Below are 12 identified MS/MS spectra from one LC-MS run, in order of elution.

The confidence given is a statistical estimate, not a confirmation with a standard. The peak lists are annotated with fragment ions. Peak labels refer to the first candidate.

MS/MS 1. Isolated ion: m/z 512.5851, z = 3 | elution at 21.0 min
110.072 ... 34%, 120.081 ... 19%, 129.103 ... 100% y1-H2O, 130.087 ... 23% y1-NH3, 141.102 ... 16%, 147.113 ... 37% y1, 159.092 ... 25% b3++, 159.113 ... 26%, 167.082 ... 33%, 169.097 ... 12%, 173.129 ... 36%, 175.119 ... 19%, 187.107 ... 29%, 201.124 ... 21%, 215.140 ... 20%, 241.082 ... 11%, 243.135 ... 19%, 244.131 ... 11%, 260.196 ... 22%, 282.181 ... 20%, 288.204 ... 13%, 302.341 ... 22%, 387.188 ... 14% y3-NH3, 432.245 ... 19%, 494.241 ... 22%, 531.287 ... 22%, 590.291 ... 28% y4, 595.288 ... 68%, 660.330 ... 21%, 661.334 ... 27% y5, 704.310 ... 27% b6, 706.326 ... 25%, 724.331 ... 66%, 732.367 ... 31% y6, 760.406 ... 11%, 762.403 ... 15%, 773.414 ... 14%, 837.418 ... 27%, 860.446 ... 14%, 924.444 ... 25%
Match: TKSEEEVAAWQEK with an M+1 precursor (99%)
Matched intensity: 30%
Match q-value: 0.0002

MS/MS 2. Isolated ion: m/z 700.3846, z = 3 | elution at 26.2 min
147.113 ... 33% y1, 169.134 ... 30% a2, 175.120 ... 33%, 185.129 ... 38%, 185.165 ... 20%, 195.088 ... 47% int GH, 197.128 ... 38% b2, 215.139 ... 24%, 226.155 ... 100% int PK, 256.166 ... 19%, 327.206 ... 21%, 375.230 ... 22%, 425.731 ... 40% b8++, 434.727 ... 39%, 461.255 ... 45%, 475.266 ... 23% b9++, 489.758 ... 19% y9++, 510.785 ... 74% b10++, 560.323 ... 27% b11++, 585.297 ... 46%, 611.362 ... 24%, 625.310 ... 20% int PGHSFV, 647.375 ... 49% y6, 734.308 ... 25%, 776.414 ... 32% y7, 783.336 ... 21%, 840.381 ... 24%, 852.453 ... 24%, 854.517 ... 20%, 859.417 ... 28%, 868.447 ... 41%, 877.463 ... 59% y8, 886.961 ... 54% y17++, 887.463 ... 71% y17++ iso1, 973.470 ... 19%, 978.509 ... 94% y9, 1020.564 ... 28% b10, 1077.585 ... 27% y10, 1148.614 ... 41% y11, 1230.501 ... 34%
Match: VPKPGHSFVAVTTEGSKLDK with an M+2 precursor (99%)
Matched intensity: 61%
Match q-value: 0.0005

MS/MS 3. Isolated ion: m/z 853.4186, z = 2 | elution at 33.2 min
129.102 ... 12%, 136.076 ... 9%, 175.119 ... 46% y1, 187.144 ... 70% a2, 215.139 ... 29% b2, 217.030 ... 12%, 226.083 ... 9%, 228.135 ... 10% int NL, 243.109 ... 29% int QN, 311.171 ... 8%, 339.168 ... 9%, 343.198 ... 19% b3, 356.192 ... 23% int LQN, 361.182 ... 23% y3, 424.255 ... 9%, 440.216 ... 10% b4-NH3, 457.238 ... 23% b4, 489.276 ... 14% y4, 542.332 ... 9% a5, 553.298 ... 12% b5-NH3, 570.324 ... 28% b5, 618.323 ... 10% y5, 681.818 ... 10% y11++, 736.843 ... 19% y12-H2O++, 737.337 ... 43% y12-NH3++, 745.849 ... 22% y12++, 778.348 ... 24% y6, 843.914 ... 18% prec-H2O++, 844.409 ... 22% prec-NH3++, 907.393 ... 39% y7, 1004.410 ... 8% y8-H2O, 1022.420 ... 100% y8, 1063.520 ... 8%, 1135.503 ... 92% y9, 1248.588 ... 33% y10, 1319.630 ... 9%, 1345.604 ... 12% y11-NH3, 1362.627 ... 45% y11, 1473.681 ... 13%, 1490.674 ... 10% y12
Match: TLQNLIDEC[+57.0215]EKADR with an M+1 precursor (99%)
Matched intensity: 90%
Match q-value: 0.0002

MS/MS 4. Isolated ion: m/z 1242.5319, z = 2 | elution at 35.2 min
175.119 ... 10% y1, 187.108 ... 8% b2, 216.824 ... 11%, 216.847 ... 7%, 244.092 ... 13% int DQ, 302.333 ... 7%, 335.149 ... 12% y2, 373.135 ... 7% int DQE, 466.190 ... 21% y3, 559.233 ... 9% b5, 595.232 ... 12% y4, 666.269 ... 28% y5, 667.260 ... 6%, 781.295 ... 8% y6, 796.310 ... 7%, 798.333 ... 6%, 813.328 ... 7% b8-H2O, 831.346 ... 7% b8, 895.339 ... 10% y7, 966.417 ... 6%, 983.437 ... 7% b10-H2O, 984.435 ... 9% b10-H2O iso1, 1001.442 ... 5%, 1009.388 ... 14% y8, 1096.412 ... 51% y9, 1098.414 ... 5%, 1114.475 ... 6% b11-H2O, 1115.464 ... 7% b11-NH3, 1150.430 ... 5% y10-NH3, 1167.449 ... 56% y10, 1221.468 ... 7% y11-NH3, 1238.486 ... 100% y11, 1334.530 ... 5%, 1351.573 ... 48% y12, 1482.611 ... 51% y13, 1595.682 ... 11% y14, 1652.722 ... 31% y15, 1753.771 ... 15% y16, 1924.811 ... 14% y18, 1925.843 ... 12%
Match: SVDQEGNTGLMIAASNNDAEMC[+57.0215]R with an M+1 precursor (99%)
Matched intensity: 88%
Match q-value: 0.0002

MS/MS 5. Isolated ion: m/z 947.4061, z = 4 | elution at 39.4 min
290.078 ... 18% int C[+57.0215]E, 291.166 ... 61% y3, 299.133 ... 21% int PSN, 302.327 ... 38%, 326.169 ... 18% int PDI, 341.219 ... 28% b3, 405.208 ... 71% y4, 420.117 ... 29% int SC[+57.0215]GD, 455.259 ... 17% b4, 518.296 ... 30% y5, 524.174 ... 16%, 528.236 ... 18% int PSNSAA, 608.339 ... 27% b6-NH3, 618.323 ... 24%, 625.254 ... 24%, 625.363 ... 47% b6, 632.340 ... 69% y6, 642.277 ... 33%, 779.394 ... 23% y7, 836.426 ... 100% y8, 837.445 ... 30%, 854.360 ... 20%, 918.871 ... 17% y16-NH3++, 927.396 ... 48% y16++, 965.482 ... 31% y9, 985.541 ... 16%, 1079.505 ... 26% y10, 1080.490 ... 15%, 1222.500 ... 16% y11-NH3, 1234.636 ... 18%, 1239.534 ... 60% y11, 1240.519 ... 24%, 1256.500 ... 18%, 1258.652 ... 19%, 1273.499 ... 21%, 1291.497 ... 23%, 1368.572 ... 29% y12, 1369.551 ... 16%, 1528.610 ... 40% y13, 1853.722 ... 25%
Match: VQLNGISC[+57.0215]GDSC[+57.0215]PSNSAANPDIC[+57.0215]EC[+57.0215]NEGFNLNSGK with an M+1 precursor (85%)
Matched intensity: 69%
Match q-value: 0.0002

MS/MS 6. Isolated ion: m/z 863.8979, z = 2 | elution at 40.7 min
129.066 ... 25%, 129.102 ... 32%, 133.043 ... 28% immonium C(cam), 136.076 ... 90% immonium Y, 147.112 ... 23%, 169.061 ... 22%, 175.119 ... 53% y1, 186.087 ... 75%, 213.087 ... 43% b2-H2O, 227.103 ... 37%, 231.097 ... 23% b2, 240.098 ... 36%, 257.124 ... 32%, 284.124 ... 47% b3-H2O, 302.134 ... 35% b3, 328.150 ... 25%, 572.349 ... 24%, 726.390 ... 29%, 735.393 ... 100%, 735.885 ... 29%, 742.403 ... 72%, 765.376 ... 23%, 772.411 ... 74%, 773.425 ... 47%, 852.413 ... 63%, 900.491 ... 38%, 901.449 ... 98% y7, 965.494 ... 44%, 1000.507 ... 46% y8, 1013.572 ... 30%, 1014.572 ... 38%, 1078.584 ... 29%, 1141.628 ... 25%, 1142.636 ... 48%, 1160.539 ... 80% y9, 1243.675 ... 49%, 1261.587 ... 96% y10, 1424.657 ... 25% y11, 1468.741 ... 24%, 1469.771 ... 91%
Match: ETAYTC[+57.0215]VESSYFLR with an M+1 precursor (99%)
Matched intensity: 36%
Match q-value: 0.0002

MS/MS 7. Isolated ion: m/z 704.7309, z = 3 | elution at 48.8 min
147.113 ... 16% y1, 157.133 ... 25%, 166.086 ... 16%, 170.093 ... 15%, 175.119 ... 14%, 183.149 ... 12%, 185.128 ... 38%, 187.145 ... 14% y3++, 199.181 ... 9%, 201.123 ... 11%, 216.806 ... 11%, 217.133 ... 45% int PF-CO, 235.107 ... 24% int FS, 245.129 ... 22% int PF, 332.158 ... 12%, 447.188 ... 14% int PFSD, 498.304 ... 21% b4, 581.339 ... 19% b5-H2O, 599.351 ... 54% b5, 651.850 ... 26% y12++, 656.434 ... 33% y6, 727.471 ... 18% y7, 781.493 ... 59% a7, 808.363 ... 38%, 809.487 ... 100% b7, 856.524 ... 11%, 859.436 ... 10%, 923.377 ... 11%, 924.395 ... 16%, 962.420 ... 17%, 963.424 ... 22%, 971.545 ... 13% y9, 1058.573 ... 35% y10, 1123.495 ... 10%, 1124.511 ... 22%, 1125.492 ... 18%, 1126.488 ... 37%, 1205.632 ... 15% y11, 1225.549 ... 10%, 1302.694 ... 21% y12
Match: RIIDTPIPFSDEAPSVLIK with an M+1 precursor (99%)
Matched intensity: 59%
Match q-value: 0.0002

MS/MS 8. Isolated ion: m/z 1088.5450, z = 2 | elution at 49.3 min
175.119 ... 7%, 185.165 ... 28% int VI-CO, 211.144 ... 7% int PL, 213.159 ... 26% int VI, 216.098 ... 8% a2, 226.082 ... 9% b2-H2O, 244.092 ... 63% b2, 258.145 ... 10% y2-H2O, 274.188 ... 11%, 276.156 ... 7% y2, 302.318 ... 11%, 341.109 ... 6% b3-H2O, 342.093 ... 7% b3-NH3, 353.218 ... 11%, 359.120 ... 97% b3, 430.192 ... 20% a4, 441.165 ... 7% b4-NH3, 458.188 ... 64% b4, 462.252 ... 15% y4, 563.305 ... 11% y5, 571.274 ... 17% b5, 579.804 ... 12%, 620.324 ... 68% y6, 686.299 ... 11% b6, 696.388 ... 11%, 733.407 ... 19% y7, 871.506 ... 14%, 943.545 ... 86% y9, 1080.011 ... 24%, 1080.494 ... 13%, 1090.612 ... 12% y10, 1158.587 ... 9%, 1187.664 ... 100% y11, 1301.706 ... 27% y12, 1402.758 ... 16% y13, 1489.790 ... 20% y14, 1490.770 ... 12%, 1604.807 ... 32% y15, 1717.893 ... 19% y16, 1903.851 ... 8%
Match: NEDVIDSTNPFPLIGTSVEK with an M+1 precursor (99%)
Matched intensity: 85%
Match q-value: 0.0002

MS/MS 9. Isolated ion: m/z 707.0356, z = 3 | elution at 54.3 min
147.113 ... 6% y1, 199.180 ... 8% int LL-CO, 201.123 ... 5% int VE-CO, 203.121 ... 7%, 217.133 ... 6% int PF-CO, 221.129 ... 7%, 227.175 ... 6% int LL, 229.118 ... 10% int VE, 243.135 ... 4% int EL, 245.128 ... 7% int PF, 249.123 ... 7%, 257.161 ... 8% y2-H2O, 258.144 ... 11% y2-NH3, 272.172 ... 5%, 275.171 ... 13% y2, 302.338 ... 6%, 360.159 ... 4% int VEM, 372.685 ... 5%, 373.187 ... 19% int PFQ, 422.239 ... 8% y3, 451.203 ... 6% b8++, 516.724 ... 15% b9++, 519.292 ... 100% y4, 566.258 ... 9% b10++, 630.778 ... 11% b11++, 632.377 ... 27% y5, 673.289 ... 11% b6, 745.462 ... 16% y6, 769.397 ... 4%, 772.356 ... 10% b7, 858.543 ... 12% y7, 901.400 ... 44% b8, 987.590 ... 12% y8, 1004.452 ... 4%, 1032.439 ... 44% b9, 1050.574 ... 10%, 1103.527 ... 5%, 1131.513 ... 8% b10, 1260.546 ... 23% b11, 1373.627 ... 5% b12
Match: ATDRNDVEMVELLIPFQK with an M+1 precursor (99%)
Matched intensity: 88%
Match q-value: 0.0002

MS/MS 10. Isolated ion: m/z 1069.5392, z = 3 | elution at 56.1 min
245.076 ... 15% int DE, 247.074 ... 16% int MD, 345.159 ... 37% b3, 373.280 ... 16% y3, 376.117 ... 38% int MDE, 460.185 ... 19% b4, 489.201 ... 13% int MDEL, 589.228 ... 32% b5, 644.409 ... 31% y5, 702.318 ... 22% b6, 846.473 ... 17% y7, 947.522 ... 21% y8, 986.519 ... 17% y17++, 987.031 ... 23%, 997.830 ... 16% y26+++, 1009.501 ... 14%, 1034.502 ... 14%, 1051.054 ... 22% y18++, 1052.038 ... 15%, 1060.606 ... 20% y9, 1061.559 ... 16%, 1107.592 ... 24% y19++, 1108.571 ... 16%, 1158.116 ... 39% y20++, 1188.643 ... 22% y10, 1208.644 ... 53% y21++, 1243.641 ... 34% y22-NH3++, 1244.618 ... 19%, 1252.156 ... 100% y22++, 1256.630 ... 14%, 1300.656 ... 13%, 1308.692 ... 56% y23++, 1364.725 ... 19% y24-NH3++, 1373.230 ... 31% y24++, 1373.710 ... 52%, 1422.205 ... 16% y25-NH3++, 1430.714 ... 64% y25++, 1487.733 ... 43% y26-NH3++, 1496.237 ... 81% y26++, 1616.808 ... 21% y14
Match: NVMDELSTTLENLKENNAQLTSDRDILK with an M+2 precursor (99%)
Matched intensity: 83%
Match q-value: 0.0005

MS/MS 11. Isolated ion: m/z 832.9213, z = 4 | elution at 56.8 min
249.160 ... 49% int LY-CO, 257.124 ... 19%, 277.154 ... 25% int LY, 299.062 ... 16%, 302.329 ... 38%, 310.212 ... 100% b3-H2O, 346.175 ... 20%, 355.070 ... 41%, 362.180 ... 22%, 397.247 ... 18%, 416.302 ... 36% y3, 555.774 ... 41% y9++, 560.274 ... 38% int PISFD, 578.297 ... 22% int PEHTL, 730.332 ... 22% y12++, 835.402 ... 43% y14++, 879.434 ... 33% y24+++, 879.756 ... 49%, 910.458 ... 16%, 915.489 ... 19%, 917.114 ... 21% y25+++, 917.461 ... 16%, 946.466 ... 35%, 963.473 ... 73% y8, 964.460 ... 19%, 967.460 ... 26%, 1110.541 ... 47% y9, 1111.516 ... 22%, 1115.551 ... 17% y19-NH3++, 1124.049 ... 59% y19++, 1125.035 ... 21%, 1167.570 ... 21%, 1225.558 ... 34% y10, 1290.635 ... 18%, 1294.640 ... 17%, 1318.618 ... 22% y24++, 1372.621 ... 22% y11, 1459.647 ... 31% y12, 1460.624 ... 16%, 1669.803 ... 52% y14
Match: LTLYSLGGGFAPEHTLPISFDFGC[+57.0215]NTDKIR with an M+2 precursor (90%)
Matched intensity: 63%
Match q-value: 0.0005

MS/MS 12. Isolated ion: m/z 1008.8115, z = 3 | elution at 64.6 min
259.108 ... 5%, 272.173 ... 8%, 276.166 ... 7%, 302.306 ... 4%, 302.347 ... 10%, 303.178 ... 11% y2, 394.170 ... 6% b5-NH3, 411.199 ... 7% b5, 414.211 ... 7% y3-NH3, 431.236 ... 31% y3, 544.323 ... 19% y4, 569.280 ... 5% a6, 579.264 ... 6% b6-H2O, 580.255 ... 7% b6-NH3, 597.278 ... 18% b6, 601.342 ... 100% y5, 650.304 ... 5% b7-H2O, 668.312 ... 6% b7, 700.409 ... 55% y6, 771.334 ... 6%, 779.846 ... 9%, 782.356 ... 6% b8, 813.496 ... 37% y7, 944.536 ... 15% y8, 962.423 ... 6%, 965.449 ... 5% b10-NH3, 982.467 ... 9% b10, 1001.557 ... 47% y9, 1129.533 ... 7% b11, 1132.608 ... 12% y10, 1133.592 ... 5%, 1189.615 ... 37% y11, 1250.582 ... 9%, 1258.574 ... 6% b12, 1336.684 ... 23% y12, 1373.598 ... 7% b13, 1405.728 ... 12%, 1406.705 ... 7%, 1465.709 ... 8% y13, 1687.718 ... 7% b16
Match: GQGPAWANSLFEDNAEFGMGMLVGIQQR with an M+1 precursor (99%)
Matched intensity: 85%
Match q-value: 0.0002

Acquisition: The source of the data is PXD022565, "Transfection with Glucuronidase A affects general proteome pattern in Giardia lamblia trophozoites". Sampled organism(s): Giardia duodenalis assemblage B. Sample conditions: strain: WBC6; material: trophozoites; genotype: wild type (untransfected); medium: modified TYI-S-33. The digesting enzyme was trypsin. How were the spectra acquired? On Q Exactive HF, using HCD.